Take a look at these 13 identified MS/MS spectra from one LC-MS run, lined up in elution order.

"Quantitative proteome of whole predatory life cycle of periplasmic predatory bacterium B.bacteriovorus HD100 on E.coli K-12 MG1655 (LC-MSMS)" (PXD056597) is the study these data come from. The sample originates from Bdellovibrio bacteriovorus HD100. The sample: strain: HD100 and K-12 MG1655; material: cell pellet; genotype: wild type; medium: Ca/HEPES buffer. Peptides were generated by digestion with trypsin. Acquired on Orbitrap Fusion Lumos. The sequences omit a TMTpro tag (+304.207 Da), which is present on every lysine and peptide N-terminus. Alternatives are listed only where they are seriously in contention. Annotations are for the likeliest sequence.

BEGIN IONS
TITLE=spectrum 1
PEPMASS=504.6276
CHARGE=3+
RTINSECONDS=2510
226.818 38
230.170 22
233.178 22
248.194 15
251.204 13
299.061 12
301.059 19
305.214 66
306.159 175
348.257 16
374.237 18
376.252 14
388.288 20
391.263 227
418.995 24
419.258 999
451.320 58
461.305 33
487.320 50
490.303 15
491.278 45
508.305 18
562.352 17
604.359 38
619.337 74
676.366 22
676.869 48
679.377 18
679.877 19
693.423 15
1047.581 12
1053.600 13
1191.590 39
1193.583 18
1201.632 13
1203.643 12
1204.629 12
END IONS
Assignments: 451.320: y1, 693.423: y4, 376.252: b1, 491.278: b2, 619.337: b3, 562.352: y2-17, 348.257: a1, 305.214: intact tag
Best hit: ADQLSGGQK
Confidence: 90%
Alternative assignments: none close
Calculated monoisotopic mass: 1510.8601 Da
Cleavages seen: 5 of 8

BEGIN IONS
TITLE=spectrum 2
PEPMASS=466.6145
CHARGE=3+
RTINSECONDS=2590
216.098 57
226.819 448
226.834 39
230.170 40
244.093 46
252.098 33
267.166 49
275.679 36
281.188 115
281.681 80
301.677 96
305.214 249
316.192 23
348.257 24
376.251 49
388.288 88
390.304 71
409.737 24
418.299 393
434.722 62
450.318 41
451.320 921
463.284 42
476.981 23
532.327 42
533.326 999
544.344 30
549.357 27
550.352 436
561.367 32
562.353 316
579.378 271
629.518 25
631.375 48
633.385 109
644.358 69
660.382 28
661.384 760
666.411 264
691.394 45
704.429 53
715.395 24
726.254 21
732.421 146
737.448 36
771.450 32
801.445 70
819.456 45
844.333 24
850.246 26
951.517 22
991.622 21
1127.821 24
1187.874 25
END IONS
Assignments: 451.320: y1, 579.378: y2, 666.411: y3, 737.448: y4, 418.299: b1, 533.326: b2, 661.384: b3, 732.421: b4, 819.456: b5, 561.367: y2-18, 562.353: y2-17, 281.681: y2-17^2, 644.358: b3-17, 715.395: b4-17, 801.445: b5-18, 390.304: a1, 633.385: a3, 704.429: a4, 216.098: internal-SQ, 244.093: internal-DQ, 305.214: intact tag
Best hit: LDQASQK
Confidence: 99%
Alternative assignments: none close
Calculated monoisotopic mass: 1396.8171 Da
Cleavages seen: 6 of 6

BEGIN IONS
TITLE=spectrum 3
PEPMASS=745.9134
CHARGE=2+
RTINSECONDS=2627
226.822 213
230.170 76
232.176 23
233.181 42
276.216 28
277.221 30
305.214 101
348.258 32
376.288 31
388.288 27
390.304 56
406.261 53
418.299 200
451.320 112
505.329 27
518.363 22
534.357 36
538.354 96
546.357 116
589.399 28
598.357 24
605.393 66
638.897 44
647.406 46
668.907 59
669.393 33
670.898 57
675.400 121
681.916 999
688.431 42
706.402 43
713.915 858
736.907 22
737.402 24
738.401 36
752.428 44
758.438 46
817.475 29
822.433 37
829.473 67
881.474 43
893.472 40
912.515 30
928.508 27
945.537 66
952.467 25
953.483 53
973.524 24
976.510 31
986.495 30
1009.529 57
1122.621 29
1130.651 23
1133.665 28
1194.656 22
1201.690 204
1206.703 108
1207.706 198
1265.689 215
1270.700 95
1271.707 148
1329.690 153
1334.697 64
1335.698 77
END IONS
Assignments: 451.320: y1, 598.357: y2, 669.393: y3, 418.299: b1, 546.357: b2, 675.400: b3, 822.433: b4, 893.472: b5, 534.357: y2-64, 605.393: y3-64, 752.428: y4-64, 881.474: y5-64, 1009.529: y6-64, 758.438: b4-64, 829.473: b5-64, 976.510: b6-64, 390.304: a1, 518.363: a2, 647.406: a3, 713.915: parent-64^2, 736.907: parent-18^2, 737.402: parent-17^2, 305.214: intact tag
Best hit: LQEM[Oxidation]AM[Oxidation]K
Confidence: 90%
Alternative assignments: none close
Calculated monoisotopic mass: 1489.8130 Da
Cleavages seen: 6 of 6

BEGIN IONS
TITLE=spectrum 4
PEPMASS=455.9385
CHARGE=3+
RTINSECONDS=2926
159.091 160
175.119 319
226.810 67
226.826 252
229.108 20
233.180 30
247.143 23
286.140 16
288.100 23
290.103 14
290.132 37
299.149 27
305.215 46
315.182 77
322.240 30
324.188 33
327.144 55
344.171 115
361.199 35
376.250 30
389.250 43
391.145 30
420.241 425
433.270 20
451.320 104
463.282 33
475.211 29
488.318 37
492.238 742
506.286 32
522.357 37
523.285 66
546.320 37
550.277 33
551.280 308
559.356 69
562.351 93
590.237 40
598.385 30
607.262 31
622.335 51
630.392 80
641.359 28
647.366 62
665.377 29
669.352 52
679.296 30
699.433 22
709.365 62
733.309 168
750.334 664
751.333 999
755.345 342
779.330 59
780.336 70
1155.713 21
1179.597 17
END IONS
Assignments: 175.119: y1, 389.250: y3, 488.318: y4, 559.356: y5, 630.392: y6, 376.250: b1, 463.282: b2, 665.377: b4, 546.320: b3-18, 647.366: b4-18, 305.215: intact tag
Best hit: ASTTAAAVTLR
Confidence: 90%
Alternative assignments: none close
Calculated monoisotopic mass: 1364.7948 Da
Cleavages seen: 8 of 10

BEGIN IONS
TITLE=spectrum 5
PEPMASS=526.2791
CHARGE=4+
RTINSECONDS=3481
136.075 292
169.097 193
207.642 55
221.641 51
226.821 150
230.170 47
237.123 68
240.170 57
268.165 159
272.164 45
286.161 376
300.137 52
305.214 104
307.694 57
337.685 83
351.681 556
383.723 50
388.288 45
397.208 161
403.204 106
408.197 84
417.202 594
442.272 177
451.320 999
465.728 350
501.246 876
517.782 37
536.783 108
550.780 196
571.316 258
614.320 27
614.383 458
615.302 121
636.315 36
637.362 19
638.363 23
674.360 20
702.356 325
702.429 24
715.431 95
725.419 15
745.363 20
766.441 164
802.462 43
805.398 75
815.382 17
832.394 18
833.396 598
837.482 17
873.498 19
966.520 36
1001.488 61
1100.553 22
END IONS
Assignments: 451.320: y1, 614.383: y2, 307.694: y2^2, 715.431: y3, 802.462: y4, 873.498: y5, 442.272: b1, 221.641: b1^2, 571.316: b2, 286.161: b2^2, 702.356: b3, 351.681: b3^2, 833.396: b4, 417.202: b4^2, 465.728: b5^2, 1001.488: b6, 501.246: b6^2, 1100.553: b7, 550.780: b7^2, 615.302: b8^2, 815.382: b4-18, 408.197: b4-18^2, 674.360: a3, 805.398: a4, 169.097: internal-PA, 268.165: internal-PAV, 300.137: internal-MPA, 397.208: internal-PAVE, 136.075: immonium Y, 305.214: intact tag
Best hit: HEMMPAVEASTYK
Confidence: 99%
Alternative assignments: none close
Calculated monoisotopic mass: 2101.0833 Da
Cleavages seen: 12 of 12

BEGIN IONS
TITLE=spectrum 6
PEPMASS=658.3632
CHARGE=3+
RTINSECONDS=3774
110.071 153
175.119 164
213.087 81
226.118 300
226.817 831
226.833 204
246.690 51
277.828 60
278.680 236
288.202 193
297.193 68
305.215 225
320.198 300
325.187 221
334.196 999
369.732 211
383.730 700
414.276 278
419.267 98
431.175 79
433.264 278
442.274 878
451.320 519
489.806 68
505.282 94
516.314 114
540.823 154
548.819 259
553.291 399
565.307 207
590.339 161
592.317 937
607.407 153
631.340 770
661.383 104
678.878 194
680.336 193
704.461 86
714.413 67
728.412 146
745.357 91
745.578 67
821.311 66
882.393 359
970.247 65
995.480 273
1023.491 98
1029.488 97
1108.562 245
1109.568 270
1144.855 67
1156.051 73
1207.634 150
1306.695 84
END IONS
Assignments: 175.119: y1, 565.307: y4, 680.336: y5, 882.393: y7, 995.480: y8, 1108.562: y9, 1207.634: y10, 1306.695: y11, 442.274: b1, 334.196: b3^2, 383.730: b4^2, 433.264: b5^2, 489.806: b6^2, 325.187: b3-18^2, 414.276: a1, 431.175: internal-ISDD, 110.071: immonium H, 305.215: intact tag, 1109.568: y9 iso1
Best hit: HPQVVIISDDIYNR
Confidence: 99%
Alternative assignments: none close
Calculated monoisotopic mass: 1972.0703 Da
Cleavages seen: 9 of 13

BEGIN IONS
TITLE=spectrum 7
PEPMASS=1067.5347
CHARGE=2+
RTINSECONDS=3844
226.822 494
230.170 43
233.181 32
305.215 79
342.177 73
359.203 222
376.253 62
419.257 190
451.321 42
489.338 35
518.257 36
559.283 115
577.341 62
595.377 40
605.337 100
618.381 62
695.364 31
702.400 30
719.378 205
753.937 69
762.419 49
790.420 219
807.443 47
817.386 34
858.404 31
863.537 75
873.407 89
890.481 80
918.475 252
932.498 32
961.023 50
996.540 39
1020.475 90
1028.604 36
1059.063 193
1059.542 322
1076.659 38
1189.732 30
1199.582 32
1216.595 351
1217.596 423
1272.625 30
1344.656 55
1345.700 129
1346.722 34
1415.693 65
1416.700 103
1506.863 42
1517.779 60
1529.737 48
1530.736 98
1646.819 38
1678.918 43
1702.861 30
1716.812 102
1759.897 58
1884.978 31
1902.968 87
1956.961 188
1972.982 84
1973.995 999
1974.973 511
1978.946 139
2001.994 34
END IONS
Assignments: 359.203: y3, 559.283: y5, 873.407: y9, 1020.475: y10, 1216.595: y12, 1344.656: y13, 1415.693: y14, 1529.737: y15, 858.404: y16^2, 419.257: b1, 605.337: b2, 719.378: b3, 790.420: b4, 918.475: b5, 1646.819: b13, 342.177: y3-17, 577.341: a2, 762.419: a4, 890.481: a5, 305.215: intact tag, 1217.596: y12 iso1, 1416.700: y14 iso1
Best hit: NWNAQPVFGGAEAEPSR
Confidence: 99%
Alternative assignments: none close
Calculated monoisotopic mass: 2133.0564 Da
Cleavages seen: 10 of 16

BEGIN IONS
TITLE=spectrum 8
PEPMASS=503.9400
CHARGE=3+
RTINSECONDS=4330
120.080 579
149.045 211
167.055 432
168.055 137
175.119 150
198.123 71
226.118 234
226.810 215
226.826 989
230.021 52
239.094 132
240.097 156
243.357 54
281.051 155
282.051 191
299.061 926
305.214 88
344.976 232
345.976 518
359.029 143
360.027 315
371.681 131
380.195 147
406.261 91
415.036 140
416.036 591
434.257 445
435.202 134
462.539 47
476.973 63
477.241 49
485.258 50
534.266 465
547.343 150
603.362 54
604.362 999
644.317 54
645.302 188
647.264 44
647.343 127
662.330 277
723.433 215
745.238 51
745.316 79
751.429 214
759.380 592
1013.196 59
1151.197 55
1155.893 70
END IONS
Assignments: 175.119: y1, 435.202: y3, 534.266: y4, 662.330: y5, 759.380: y6, 380.195: y6^2, 434.257: b1, 547.343: b2, 604.362: b3, 751.429: b4, 644.317: y5-18, 645.302: y5-17, 371.681: y6-17^2, 406.261: a1, 723.433: a4, 120.080: immonium F, 305.214: intact tag
Best hit: EIGFPQVMER
Confidence: 99%
Alternative assignments: none close
Calculated monoisotopic mass: 1508.7982 Da
Cleavages seen: 8 of 9

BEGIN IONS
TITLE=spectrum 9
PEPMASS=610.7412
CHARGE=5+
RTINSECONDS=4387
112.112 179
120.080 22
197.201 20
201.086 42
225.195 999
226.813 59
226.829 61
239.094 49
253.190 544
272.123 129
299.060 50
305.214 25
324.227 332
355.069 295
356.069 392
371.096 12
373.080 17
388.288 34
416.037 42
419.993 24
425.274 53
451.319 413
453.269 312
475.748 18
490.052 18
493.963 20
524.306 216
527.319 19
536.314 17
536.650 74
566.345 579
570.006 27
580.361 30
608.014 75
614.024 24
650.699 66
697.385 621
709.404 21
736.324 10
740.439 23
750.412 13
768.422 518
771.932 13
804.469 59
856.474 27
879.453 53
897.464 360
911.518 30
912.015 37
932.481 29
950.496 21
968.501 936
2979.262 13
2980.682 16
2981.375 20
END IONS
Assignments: 451.319: y1, 580.361: y2, 709.404: y3, 856.474: y4, 740.439: b8^2, 493.963: b8^3, 804.469: b9^2, 536.650: b9^3, 911.518: b11^2, 608.014: b11^3, 650.699: b12^3, 120.080: immonium F, 305.214: intact tag, 912.015: b11^2 iso1
Best hit: KRGDDVTVQVDQIMFEEK
Confidence: 90%
Alternative assignments: none close
Calculated monoisotopic mass: 3048.6736 Da
Cleavages seen: 8 of 17

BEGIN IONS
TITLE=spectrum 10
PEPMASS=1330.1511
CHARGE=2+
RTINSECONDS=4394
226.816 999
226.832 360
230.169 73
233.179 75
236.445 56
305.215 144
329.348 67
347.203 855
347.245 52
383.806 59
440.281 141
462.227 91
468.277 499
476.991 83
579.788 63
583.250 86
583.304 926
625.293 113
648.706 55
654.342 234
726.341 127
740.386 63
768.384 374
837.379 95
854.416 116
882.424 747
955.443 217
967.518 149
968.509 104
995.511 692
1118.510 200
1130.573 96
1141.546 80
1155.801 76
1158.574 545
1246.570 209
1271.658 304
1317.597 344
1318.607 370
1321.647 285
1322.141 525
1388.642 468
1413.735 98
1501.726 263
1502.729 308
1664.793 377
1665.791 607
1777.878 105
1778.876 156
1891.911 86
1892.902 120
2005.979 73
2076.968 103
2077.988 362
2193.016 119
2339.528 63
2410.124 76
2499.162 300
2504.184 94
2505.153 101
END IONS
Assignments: 347.203: y3, 468.277: b1, 583.304: b2, 654.342: b3, 768.384: b4, 882.424: b5, 995.511: b6, 1158.574: b7, 1271.658: b8, 1413.735: b10, 1141.546: b7-17, 440.281: a1, 740.386: a4, 967.518: a6, 1130.573: a7, 305.215: intact tag
Best hit: YDANNIYLAAQYTQTYNATR selected as M+1
Confidence: 90%
Alternative assignments: none close
Calculated monoisotopic mass: 2657.3046 Da
Cleavages seen: 10 of 19

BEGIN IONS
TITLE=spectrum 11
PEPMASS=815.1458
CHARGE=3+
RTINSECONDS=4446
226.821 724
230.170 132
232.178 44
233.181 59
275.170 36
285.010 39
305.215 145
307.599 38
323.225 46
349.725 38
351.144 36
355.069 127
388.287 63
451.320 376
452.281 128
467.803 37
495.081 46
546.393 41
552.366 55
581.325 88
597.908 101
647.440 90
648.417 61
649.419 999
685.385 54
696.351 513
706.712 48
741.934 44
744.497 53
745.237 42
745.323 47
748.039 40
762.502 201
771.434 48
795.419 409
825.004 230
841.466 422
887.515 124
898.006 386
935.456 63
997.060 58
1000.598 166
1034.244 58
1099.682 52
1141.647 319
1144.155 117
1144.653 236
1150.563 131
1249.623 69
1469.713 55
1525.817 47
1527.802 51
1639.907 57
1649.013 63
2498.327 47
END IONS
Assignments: 451.320: y1, 552.366: y2, 649.419: y3, 762.502: y4, 597.908: y5^2, 647.440: y6^2, 1649.013: y9, 825.004: y9^2, 452.281: b1, 581.325: b2, 696.351: b3, 795.419: b4, 1150.563: b7, 1249.623: b8, 841.466: b9^2, 898.006: b10^2, 997.060: b12^2, 744.497: y4-18, 546.393: internal-KI, 887.515: internal-PEEVK, 1000.598: internal-PEEVKI, 305.215: intact tag
Best hit: FEDVPEEVKIPTK
Confidence: 99%
Alternative assignments: none close
Calculated monoisotopic mass: 2442.4192 Da
Cleavages seen: 10 of 12

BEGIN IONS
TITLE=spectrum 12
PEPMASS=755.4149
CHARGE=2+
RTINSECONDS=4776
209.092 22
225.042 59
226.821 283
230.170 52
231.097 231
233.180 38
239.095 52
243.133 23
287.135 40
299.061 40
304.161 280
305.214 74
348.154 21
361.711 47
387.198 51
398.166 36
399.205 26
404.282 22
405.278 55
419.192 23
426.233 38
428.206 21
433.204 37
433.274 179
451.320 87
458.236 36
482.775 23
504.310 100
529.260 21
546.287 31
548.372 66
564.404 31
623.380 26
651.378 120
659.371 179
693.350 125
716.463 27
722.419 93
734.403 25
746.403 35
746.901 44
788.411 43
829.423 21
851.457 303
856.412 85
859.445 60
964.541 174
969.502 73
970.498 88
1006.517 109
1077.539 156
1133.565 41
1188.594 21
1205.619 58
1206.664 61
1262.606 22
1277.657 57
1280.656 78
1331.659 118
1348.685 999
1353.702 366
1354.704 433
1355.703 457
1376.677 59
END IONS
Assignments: 304.161: y2, 433.204: y3, 546.287: y4, 659.371: y5, 788.411: y6, 859.445: y7, 1006.517: y8, 433.274: b1, 504.310: b2, 651.378: b3, 722.419: b4, 851.457: b5, 964.541: b6, 1206.664: b8, 287.135: y2-17, 529.260: y4-17, 405.278: a1, 623.380: a3, 746.403: parent-18^2, 746.901: parent-17^2, 348.154: internal-FAE, 419.192: internal-AFAE, 305.214: intact tag
Best hit: QAFAELLEER
Confidence: 99%
Alternative assignments: none close
Calculated monoisotopic mass: 1508.8159 Da
Cleavages seen: 8 of 9

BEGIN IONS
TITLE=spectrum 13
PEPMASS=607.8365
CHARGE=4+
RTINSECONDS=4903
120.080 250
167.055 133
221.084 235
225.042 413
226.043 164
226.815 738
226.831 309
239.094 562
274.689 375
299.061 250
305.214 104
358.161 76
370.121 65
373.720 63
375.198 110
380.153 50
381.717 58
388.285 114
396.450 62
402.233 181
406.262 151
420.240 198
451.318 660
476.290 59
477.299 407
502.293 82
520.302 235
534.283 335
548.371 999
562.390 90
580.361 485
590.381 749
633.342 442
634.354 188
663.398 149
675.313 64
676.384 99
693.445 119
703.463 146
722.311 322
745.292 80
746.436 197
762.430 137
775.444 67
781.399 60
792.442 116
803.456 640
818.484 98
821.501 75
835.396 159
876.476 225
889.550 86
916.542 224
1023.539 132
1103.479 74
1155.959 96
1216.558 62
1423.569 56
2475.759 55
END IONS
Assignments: 451.318: y1, 580.361: y2, 693.445: y3, 821.501: y5, 520.302: b3, 762.430: b5, 876.476: b7, 1023.539: b8, 502.293: b3-18, 120.080: immonium F, 305.214: intact tag
Best hit: AGSLEGGFPSSALEGAIEK
Confidence: 90%
Alternative assignments: none close
Calculated monoisotopic mass: 2427.3143 Da
Cleavages seen: 8 of 18